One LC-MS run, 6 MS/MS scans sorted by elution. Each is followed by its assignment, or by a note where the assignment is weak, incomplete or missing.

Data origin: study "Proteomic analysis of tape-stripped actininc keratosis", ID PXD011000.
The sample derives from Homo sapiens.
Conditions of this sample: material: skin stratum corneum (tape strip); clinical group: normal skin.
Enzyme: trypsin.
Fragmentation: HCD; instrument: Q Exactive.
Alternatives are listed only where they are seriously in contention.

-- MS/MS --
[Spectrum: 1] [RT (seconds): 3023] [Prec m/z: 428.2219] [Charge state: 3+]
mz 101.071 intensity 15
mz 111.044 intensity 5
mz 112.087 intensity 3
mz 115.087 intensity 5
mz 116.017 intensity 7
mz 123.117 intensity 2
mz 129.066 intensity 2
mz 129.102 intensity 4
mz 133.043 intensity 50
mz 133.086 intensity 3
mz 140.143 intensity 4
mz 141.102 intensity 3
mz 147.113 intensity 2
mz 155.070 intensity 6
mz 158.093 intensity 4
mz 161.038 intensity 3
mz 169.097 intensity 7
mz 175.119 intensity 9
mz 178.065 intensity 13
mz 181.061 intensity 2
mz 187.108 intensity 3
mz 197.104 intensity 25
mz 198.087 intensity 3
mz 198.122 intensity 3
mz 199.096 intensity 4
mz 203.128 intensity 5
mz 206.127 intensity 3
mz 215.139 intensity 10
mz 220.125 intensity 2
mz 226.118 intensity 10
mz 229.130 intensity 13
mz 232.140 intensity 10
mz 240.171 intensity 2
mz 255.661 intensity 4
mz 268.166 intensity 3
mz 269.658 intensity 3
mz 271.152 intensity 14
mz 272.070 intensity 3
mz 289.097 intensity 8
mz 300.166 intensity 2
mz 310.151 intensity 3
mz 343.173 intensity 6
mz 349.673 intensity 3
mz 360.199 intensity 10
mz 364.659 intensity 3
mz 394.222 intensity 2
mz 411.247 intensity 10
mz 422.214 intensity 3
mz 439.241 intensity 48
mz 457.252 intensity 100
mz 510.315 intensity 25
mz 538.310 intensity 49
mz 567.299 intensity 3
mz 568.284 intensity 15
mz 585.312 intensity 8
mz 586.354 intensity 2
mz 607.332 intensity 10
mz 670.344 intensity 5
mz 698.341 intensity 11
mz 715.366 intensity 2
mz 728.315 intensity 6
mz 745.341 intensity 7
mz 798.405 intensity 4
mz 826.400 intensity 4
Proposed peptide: [+57.0215]-GRPAVC[+57.0215]QPQGR, medium, 70%; other, very low, 30%
Assignments: Imm-Q (101.071), Imm-R-NH3 (112.087), Imm-C(cam) (133.043), internal PA-CO (141.102), y1-NH3 (158.093), internal PA (169.097), y1 (175.119), internal QP-CO (198.122), b4++ (220.125), internal QP (226.118), y4++ (229.130), y2 (232.140), internal PAV (268.166), b5++ (269.658), b2 (271.152), internal C[+57.0215]Q (289.097), y3-NH3 (343.173), b6++ (349.673), y3 (360.199), y6-NH3++ (364.659), a4 (411.247), prec-H2O+++ (422.214), b4 (439.241), y4 (457.252), a5 (510.315), b5 (538.310), y5-NH3 (568.284), y5 (585.312), a6 (670.344), b6 (698.341), y6-NH3 (728.315), y6 (745.341), a7 (798.405), b7 (826.400)

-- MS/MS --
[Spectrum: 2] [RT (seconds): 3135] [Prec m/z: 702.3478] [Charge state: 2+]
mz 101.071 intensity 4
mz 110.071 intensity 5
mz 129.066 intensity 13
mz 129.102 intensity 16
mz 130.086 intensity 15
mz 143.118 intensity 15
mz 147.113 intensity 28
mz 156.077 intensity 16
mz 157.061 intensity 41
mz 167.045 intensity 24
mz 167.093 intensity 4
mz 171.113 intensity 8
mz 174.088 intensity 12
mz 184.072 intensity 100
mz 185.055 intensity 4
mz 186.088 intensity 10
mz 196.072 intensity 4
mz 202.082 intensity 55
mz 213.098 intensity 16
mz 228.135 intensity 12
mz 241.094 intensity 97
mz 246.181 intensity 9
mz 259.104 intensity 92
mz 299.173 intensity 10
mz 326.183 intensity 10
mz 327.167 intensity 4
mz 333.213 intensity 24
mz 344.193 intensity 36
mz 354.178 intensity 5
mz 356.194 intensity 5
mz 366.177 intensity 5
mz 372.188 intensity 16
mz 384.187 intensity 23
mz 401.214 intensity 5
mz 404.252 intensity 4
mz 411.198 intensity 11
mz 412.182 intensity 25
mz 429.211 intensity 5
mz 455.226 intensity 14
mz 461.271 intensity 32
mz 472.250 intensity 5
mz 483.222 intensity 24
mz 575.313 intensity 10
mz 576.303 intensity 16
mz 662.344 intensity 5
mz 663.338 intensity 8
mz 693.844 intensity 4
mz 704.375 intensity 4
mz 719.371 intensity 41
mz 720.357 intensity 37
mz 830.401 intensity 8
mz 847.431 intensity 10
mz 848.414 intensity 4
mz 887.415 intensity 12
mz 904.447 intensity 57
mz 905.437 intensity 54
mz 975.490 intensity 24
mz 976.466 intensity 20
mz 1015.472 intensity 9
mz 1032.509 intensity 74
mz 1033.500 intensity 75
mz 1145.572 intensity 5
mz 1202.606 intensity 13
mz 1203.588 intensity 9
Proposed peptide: [+57.0215]-GSGLGAGQGSNGASVK, low, 60%; other, low, 40%
Assignments: Imm-Q (101.071), internal GA (129.066), y1-H2O (129.102), y1-NH3 (130.086), internal GL-CO (143.118), y1 (147.113), internal GL (171.113), a2 (174.088), b2-H2O (184.072), internal GQ (186.088), b2 (202.082), internal GLG (228.135), b3-H2O (241.094), y2 (246.181), b3 (259.104), internal GLGA (299.173), y3 (333.213), a4 (344.193), b4-H2O (354.178), b4 (372.188), a5 (401.214), y4 (404.252), b5-H2O (411.198), b5 (429.211), y5 (461.271), y6 (575.313), y7 (662.344), prec-NH3++ (693.844), y8 (719.371), y9-NH3 (830.401), y9 (847.431), y10-NH3 (887.415), y10 (904.447), y11 (975.490), y12-NH3 (1015.472), y12 (1032.509), y13 (1145.572), y14 (1202.606)

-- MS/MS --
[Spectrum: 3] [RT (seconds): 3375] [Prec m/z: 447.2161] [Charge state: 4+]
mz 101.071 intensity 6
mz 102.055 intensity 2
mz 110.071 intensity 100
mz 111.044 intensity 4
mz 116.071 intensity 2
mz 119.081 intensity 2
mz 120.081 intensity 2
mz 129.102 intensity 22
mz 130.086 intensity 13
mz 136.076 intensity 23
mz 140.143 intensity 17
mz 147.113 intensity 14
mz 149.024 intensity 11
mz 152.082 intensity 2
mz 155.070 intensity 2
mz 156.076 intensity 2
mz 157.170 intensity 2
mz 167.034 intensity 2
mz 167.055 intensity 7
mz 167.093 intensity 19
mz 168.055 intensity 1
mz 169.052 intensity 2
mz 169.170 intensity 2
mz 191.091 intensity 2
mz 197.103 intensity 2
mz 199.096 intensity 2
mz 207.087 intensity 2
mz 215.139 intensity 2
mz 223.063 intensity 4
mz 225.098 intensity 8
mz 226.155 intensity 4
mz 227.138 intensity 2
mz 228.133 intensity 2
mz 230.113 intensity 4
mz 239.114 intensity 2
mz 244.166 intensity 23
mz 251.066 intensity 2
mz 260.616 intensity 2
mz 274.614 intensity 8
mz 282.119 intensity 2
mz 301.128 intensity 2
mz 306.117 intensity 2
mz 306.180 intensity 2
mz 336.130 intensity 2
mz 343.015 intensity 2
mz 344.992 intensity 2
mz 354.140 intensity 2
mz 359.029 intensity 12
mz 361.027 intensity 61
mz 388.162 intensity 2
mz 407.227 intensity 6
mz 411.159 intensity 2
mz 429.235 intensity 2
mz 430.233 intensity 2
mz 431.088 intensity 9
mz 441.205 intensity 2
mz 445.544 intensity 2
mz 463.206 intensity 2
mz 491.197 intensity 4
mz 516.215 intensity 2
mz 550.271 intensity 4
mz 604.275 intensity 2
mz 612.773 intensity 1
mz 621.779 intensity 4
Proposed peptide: HSEHIH[+57.0215]TQAGSHYPK, very low, 30%; HSEHIHTQAGSH[+57.0215]YPK, very low, 25%; HSEH[+57.0215]IHTQAGSHYPK, very low, 15%; other, very low, 30%
Assignments under the best match: Imm-Q (101.071), Imm-E (102.055), Imm-H (110.071), y1-H2O (129.102), y1-NH3 (130.086), Imm-Y (136.076), y1 (147.113), a2 (197.103), b2-H2O (207.087), b2 (225.098), y2-H2O (226.155), y2-NH3 (227.138), internal TQ (230.113), y2 (244.166), internal GSH (282.119), internal HY (301.128), b3-H2O (336.130), b3 (354.140), internal SHY (388.162), y3 (407.227), b7-H2O++ (441.205), a4 (463.206), b4 (491.197), y14+++ (550.271), b5 (604.275), b11-H2O++ (612.773), b11++ (621.779)

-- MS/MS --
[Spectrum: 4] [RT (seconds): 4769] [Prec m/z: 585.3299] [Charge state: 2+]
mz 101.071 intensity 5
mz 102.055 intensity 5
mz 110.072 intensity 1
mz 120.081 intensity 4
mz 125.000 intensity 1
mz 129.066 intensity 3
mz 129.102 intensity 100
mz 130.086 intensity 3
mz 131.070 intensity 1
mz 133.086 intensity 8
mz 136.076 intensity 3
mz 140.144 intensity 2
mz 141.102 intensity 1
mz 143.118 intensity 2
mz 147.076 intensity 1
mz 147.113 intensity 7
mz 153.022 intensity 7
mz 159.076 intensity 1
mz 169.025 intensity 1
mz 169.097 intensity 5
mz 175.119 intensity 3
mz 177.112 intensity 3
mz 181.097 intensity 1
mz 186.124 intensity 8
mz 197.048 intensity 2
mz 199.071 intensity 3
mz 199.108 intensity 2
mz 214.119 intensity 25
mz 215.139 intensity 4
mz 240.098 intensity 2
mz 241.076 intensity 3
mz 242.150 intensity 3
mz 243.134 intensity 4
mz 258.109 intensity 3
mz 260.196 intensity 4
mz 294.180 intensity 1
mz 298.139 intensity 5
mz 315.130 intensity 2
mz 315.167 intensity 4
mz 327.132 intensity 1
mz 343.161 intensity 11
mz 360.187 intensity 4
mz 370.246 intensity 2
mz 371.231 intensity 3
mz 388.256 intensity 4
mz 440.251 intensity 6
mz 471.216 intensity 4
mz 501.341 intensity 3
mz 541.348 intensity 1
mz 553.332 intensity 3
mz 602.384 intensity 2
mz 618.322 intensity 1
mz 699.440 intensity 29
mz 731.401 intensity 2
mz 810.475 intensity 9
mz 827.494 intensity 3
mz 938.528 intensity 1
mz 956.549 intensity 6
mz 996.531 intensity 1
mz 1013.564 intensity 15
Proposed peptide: [+57.0215]-VGEQPTLQLK, fairly high, 85%; other, very low, 15%
From protein: Interleukin-36 gamma (IL36G, Q9NZH8)
Assignments: Imm-Q (101.071), Imm-E (102.055), a1 (129.102), y1-NH3 (130.086), y1 (147.113), internal PT-H2O (181.097), a2 (186.124), internal PT (199.108), b2 (214.119), internal TL (215.139), internal EQ-H2O (240.098), internal LQ (242.150), internal EQ (258.109), y2 (260.196), internal GEQ (315.130), a3 (315.167), b3 (343.161), y3-H2O (370.246), y3-NH3 (371.231), y3 (388.256), internal QPTL (440.251), b4 (471.216), y4 (501.341), internal PTLQL (553.332), y5 (602.384), y6 (699.440), y7-NH3 (810.475), y7 (827.494), y8-H2O (938.528), y8 (956.549), y9-NH3 (996.531), y9 (1013.564)

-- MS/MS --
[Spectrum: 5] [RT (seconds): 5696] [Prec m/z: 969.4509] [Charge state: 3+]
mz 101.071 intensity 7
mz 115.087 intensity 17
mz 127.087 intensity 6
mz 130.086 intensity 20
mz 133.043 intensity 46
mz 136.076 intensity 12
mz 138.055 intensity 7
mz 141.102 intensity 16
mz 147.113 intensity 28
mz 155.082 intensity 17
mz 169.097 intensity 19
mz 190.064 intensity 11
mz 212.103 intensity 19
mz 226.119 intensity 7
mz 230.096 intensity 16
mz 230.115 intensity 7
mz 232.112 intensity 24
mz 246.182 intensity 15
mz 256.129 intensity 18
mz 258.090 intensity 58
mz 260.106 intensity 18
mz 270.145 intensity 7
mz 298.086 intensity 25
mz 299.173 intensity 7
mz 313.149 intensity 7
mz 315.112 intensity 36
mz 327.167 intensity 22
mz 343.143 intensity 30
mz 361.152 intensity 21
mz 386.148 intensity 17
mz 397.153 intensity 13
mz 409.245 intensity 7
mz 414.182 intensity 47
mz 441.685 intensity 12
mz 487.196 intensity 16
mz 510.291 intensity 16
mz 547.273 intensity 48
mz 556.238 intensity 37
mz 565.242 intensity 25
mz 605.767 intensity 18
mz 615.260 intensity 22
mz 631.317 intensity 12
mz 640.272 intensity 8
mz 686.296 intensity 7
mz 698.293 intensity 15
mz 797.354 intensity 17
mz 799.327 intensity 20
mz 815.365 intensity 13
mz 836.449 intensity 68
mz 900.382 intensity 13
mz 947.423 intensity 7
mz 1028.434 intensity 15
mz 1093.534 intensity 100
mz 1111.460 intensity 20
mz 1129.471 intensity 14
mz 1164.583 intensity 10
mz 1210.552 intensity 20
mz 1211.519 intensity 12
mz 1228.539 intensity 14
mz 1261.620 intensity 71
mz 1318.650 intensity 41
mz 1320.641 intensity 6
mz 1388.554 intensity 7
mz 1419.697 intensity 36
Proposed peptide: [+57.0215]-C[+57.0215]PVPC[+57.0215]QTQTVC[+57.0215]VTGPAPC[+57.0215]PTQTYVK, low, 40%; other, low, 60%
Assignments: Imm-Q (101.071), internal GP-CO (127.087), y1-NH3 (130.086), Imm-C(cam) (133.043), Imm-Y (136.076), internal PA-CO (141.102), y1 (147.113), internal GP (155.082), internal PA (169.097), a1 (190.064), internal QT-H2O (212.103), internal GPA (226.119), internal PC[+57.0215]-CO (230.096), internal QT (230.115), internal VC[+57.0215]-CO (232.112), y2 (246.182), internal TGP (256.129), internal PC[+57.0215] (258.090), internal VC[+57.0215] (260.106), b2 (315.112), internal PTQ (327.167), internal TVC[+57.0215]-H2O (343.143), internal TVC[+57.0215] (361.152), internal PC[+57.0215]Q (386.148), y3 (409.245), b3 (414.182), internal PC[+57.0215]QT (487.196), y4 (510.291), y9++ (547.273), internal PC[+57.0215]QTQ (615.260), y11++ (631.317), b6 (799.327), y7 (836.449), b7 (900.382), b8 (1028.434), y9 (1093.534), b9-H2O (1111.460), b9 (1129.471), y10 (1164.583), b10-H2O (1210.552), b10-NH3 (1211.519), b10 (1228.539), y11 (1261.620), y12 (1318.650), b11 (1388.554), y13 (1419.697)

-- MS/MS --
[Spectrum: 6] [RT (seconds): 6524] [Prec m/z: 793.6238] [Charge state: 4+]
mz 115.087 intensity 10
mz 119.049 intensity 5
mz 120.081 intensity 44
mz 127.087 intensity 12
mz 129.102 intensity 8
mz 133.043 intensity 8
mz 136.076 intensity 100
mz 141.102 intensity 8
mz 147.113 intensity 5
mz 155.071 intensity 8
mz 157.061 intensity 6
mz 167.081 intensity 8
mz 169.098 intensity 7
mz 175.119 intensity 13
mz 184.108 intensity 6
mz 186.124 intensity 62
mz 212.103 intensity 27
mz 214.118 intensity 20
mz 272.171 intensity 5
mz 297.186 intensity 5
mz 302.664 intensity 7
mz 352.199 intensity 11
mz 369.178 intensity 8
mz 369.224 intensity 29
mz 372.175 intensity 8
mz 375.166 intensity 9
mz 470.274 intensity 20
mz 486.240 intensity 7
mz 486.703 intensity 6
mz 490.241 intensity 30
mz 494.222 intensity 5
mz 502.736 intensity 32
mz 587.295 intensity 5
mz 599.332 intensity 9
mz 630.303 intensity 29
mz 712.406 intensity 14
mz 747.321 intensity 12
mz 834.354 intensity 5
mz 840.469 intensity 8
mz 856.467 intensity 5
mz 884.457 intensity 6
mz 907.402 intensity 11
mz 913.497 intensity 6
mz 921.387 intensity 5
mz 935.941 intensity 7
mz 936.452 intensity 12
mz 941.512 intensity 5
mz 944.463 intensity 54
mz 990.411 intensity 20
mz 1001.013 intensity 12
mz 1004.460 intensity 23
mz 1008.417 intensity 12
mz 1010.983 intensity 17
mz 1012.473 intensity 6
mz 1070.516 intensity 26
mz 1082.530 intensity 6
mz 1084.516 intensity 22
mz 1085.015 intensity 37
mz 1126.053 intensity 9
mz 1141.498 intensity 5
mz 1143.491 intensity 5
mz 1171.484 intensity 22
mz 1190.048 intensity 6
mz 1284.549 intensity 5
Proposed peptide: [+57.0215]-RFEPC[+57.0215]SSSYLPLRPSEGFPNYC[+57.0215]TPPR, low, 55%; RFE[+57.0215]PC[+57.0215]SSSYLPLRPSEGFPNYC[+57.0215]TPPR, very low, 15%; other, very low, 30%
Assignments under the best match: Imm-F (120.081), Imm-C(cam) (133.043), Imm-Y (136.076), y1 (175.119), internal PN-CO (184.108), internal PN (212.103), y2 (272.171), y3-NH3 (352.199), y3 (369.224), internal PNY (375.166), y4 (470.274), b3 (490.241), y8-NH3++ (494.222), y8++ (502.736), b4 (587.295), y5 (630.303), b5 (747.321), b6 (834.354), y7 (907.402), b7 (921.387), y16-NH3++ (935.941), y16++ (944.463), b8-H2O (990.411), y17++ (1001.013), y8 (1004.460), b8 (1008.417), b17++ (1010.983), y18++ (1082.530), b18++ (1084.516), b18++ 13C (1085.015), y19++ (1126.053), a9 (1143.491), b9 (1171.484), b20++ (1190.048), b10 (1284.549)